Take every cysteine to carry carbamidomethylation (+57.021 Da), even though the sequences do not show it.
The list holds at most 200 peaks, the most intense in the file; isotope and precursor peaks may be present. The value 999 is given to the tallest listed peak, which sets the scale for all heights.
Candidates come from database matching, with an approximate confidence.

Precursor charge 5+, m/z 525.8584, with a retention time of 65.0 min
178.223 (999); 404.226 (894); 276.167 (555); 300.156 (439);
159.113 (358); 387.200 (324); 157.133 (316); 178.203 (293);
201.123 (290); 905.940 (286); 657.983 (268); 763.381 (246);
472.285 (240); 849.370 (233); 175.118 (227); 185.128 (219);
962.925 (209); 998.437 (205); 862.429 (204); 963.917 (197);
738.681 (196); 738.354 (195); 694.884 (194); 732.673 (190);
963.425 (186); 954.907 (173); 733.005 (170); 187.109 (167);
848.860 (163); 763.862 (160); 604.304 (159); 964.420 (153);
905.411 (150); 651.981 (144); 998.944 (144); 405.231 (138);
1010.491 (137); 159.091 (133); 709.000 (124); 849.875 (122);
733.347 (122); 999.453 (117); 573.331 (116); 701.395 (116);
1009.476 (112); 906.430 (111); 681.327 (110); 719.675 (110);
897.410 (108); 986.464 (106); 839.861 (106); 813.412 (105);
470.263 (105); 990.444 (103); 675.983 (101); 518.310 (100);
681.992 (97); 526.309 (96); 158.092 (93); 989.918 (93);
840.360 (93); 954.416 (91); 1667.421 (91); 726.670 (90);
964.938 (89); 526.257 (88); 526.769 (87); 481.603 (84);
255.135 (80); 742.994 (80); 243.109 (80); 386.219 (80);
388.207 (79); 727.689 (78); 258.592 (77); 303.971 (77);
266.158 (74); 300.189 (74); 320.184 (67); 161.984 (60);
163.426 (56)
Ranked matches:
1) IADLGNACWVHK(gg)HFTEDIQTR (confidence 0.99)
Formula: C114H173N35O35S
Intensity explained: 33%
Bonds covered: 11 of 20
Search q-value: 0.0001
Precursor neutral mass: 2624.256 Da
Ions assigned: y1+ +R (175.118); y2+ +T (276.167); y3+ +Q (404.226); y7+ (862.429); y11++ (763.381); y13+++ +WV (604.304); y15+++ +AC (681.327); y17+++ +GN (738.354); b2+ +IA (185.128); b3+ +D (300.156); b5+ +LG (470.263); y1-NH3+ (158.092); y3-H2O+ (386.219); y3-NH3+ (387.200); a2+ (157.133); int. GNA (243.109); W immonium (159.091); y3-NH3+ isotope (388.207); y3+ isotope (405.231)

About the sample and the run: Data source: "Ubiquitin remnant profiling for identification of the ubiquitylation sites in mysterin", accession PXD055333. The sample was obtained from Homo sapiens. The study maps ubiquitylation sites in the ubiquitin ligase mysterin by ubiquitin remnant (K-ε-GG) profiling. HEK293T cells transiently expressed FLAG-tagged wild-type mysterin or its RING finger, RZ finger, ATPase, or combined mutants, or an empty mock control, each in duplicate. Experimental condition: strain: HEK293T; material: cells; genotype: mysterin RING finger mutant (H4014N) overexpression; extract: K-ε-GG ubiquitin remnant peptide enrichment. Enzymatic digestion was performed using trypsin. Recorded with HCD fragmentation (instrument: Orbitrap Fusion Lumos).